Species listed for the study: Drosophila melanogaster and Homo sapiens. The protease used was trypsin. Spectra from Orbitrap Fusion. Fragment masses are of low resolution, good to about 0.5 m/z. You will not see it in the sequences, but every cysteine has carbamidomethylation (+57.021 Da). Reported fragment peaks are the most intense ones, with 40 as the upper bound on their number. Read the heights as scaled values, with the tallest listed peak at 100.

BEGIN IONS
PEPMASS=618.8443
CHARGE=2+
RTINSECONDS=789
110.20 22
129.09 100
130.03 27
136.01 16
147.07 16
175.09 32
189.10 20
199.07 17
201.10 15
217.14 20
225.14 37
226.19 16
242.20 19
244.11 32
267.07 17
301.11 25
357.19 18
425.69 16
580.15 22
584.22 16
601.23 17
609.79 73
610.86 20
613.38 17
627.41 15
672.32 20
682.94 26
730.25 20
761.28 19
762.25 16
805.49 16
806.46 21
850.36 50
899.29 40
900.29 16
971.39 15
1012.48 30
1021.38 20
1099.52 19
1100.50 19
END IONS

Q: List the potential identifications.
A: HSINLAVQQAR
Confidence: 99%
Alternative assignments: none

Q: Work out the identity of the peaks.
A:
y(1)	175.09
b(2)	225.14
y(5)^2	301.11
y(3)-NH3	357.19
y(5)-NH3	584.22
y(5)	601.23
parent-H2O^2	609.79
y(6)	672.32
y(8)	899.29
y(8) isotope	900.29
y(9)	1012.48
y(10)	1099.52